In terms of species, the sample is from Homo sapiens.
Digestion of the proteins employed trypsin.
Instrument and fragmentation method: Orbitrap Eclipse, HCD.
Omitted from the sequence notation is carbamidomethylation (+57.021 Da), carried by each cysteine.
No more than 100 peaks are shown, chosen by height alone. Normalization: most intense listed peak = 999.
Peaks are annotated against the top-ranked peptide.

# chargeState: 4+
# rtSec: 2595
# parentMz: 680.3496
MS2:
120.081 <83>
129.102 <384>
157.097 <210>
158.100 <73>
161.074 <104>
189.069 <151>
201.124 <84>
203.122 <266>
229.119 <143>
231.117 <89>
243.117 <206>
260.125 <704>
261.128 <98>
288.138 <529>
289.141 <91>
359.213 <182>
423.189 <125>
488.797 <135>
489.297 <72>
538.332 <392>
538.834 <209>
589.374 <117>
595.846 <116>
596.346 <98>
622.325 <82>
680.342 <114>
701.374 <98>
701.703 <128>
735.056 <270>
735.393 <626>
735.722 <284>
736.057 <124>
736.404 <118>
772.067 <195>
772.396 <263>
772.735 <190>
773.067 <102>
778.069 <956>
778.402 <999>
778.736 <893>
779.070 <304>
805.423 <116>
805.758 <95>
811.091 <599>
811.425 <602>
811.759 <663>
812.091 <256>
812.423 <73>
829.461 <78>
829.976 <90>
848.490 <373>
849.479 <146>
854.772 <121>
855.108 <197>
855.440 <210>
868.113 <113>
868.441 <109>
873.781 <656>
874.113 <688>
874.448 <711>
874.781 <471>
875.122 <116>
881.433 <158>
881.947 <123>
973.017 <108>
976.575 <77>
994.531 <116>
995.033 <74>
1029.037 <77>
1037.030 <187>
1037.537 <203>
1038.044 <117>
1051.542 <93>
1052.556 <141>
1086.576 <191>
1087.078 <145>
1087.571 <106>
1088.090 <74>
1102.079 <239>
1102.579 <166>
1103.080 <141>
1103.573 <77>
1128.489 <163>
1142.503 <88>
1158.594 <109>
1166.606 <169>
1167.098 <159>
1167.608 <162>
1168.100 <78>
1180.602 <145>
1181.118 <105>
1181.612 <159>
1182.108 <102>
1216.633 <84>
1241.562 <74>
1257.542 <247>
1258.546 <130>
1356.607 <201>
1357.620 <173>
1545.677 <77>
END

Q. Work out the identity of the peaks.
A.
- 129.102: a2
- 157.097: b2
- 161.074: int. GM-CO
- 189.069: int. GM
- 201.124: int. VE-CO
- 203.122: int. MV-CO
- 229.119: int. VE
- 231.117: int. MV
- 260.125: y3
- 261.128: y3+i
- 288.138: b3
- 289.141: b3+i
- 423.189: y4
- 488.797: y9²⁺
- 489.297: y9²⁺+i
- 538.332: y10²⁺
- 538.834: y10²⁺+i
- 595.846: y11²⁺
- 596.346: y11²⁺+i
- 622.325: y6
- 701.374: y19³⁺
- 701.703: y19³⁺+i
- 735.056: y20³⁺
- 735.393: y20³⁺+i
- 735.722: y20³⁺+2i
- 736.057: y20³⁺+3i
- 778.069: y21³⁺
- 778.402: y21³⁺+i
- 778.736: y21³⁺+2i
- 779.070: y21³⁺+3i
- 811.091: y22³⁺
- 811.425: y22³⁺+i
- 811.759: y22³⁺+2i
- 812.091: y22³⁺+3i
- 829.461: y15²⁺
- 848.490: y8
- 854.772: y23³⁺
- 855.108: y23³⁺+i
- 855.440: y23³⁺+2i
- 873.781: y24³⁺
- 874.113: y24³⁺+i
- 874.448: y24³⁺+2i
- 874.781: y24³⁺+3i
- 976.575: y9
- 994.531: y18²⁺
- 995.033: y18²⁺+i
- 1051.542: y19²⁺
- 1102.079: y20²⁺
- 1102.579: y20²⁺+i
- 1103.080: y20²⁺+2i
- 1103.573: y20²⁺+3i
- 1166.606: y21²⁺
- 1167.098: y21²⁺+i
- 1167.608: y21²⁺+2i
- 1168.100: y21²⁺+3i

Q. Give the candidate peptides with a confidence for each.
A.
#1 VGMVETNSQDRPVDDVKIIKAYPSG (0.99)

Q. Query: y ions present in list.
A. y3, y4, y6, y8, y9, y10, y11, y15, y18, y19, y20, y21, y22, y23 and y24.

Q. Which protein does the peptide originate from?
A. Peptidyl-prolyl cis-trans isomerase-like 1 (PPIL1, Q9Y3C6), residues 142 to 166.